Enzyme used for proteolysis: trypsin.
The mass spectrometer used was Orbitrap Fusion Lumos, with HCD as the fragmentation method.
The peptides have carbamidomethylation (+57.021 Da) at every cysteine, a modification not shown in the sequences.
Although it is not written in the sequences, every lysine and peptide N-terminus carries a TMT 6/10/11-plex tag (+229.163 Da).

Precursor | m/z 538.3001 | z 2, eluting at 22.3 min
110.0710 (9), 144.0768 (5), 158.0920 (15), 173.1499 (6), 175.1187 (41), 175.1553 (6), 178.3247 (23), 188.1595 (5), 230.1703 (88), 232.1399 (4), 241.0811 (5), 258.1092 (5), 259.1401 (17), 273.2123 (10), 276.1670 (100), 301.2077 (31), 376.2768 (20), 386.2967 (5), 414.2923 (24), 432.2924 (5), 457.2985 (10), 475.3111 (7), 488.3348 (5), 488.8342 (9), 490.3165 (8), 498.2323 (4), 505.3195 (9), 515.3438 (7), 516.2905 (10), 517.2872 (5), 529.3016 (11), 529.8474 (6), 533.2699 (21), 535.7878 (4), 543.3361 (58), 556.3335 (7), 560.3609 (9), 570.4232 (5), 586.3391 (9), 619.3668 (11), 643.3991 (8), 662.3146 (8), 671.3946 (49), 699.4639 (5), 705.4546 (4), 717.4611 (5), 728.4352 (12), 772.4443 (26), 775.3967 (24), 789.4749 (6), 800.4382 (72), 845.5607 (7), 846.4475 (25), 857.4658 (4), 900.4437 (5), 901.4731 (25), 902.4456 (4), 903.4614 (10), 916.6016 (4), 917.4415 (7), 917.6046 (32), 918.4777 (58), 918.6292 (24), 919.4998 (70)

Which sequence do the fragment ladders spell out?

Precursor at m/z 538.3001 and 2+, hence neutral mass 1074.586 Da.

The y-ion series, read from the C-terminus, with a start of 19.018 (water plus a proton):
y1 175.1187: +156.1009 = R
y2 276.1670: +101.0483 = T
y4 533.2699: +257.1029 = a gap that fits A + W, or C(+57.02) + P, or E + Q (order open)
y5 662.3146: +129.0447 = E
y6 775.3967: +113.0821 = L/I
Taking the last y ion from MH+ leaves 300.20 = A with the terminal +229.16

b-ion ladder, read starting at the N-terminus, from a single proton (1.007):
b1 301.2077: +300.2004 = A with the terminal +229.16
b2 414.2923: +113.0846 = L/I
b3 543.3361: +129.0438 = E
b4 671.3946: +128.0585 = Q
b5 800.4382: +129.0436 = E
What is left from the last b ion to MH+ less water: 257.14 = a gap that fits R + T (order open)

ALEQETR is the matched peptide, and its calculated mass is 1074.587 Da. The ladders do not distinguish L from I.

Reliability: secure, 99%
Ion assignments:
m/z 158.0920: y1-17
m/z 175.1187: y1
m/z 230.1703: whole tag
m/z 258.1092: int. EQ
m/z 259.1401: y2-17
m/z 273.2123: a1
m/z 276.1670: y2
m/z 301.2077: b1
m/z 386.2967: a2
m/z 414.2923: b2
m/z 515.3438: a3
m/z 529.3016: parent-18^2
m/z 533.2699: y4
m/z 543.3361: b3
m/z 643.3991: a4
m/z 662.3146: y5
m/z 671.3946: b4
m/z 772.4443: a5
m/z 775.3967: y6
m/z 800.4382: b5